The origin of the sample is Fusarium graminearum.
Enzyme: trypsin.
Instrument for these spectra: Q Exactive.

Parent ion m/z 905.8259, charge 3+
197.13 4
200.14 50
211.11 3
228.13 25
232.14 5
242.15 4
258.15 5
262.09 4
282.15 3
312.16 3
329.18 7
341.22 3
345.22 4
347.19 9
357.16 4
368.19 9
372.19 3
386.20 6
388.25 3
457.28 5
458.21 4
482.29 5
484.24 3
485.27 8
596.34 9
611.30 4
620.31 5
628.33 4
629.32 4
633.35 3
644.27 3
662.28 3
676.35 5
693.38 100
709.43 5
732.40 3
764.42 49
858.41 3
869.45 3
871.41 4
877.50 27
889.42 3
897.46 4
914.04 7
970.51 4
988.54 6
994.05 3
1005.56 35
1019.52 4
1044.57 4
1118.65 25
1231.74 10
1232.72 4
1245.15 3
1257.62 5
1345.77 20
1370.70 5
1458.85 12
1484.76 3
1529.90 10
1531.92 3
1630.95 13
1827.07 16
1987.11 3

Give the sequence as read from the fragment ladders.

Neutral precursor mass: 2714.456 Da, from m/z 905.8259 at charge 3+.

y ladder as read from the C-terminus, with water plus a proton (19.018) as the base:
y2 232.14: +213.12 = maybe G + R, or N + V; order not shown
y3 345.22: +113.08 = L/I
y4 482.29: +137.07 = H
y 596.34: +114.05 = a mass that would fit N, or G + G
y 693.38: +97.04 = P
y 764.42: +71.04 = A
y 877.50: +113.08 = L/I
y 1005.56: +128.06 = Q
y 1118.65: +113.09 = L/I
y 1231.74: +113.09 = L/I
y 1345.77: +114.03 = N
y 1458.85: +113.08 = L/I
y 1529.90: +71.05 = A
y 1630.95: +101.05 = T
y 1827.07: +196.12 = maybe P + V; order not shown
y 1987.11: +160.04 = C(+57.02)
Beyond the last y ion, up to the whole peptide (MH+): 728.35 = an unresolved gap

In the b series, reading runs from the N-terminus and begins at a proton (1.007):
b2 228.13: +227.12 = maybe A + R, or L/I + N, or Q + V; order not shown
b3 329.18: +101.05 = T
b4 386.20: +57.02 = G
b5 485.27: +99.07 = V
b6 628.33: +143.06 = E(+14.02)
b8 889.42: +261.09 = maybe C(+57.02) + T, or M(+15.99) + N; order not shown
b 1257.62: +368.20 = an unresolved gap
b 1370.70: +113.08 = L/I
b 1484.76: +114.06 = N

Across the two ladders, b 628.33 to the complement of y 1987.11: 101.03 = T

That gives [gap 227.12]TGVE[Methyl]TC[Carbamidomethyl][gap 196.12]TALNLLQLAP[gap 114.05]HL[gap 213.12]; these steps do not settle the rest. Leu and Ile weigh the same, so both are written L.

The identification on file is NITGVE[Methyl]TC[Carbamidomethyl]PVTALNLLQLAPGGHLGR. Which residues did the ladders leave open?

Gap 227.12 -> NI (227.127)
Gap 196.12 -> PV (196.121)
Gap 114.05 -> GG (114.043)
Gap 213.12 -> GR (213.123)
Its calculated mass is 2714.454 Da, and the precursor gives 2714.456.

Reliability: strong
Fragment assignments:
* 232.14 = y2
* 345.22 = y3
* 482.29 = y4
* 596.34 = y6
* 693.38 = y7
* 347.19 = y7^2
* 764.42 = y8
* 877.50 = y9
* 1005.56 = y10
* 1118.65 = y11
* 1231.74 = y12
* 1345.77 = y13
* 1458.85 = y14
* 1529.90 = y15
* 1630.95 = y16
* 1827.07 = y18
* 914.04 = y18^2
* 1987.11 = y19
* 994.05 = y19^2
* 1044.57 = y20^2
* 228.13 = b2
* 329.18 = b3
* 386.20 = b4
* 485.27 = b5
* 628.33 = b6
* 889.42 = b8
* 1257.62 = b12
* 1370.70 = b13
* 1484.76 = b14
* 676.35 = y7-17
* 988.54 = y10-17
* 211.11 = b2-17
* 312.16 = b3-17
* 368.19 = b4-18
* 611.30 = b6-17
* 871.41 = b8-18
* 200.14 = a2
* 457.28 = a5
* 197.13 = PV internal
* 242.15 = LQ internal
* 258.15 = TGV internal
* 262.09 = TC[Carbamidomethyl] internal
* 341.22 = LNL internal
* 357.16 = C[Carbamidomethyl]PV internal
* 458.21 = TC[Carbamidomethyl]PV internal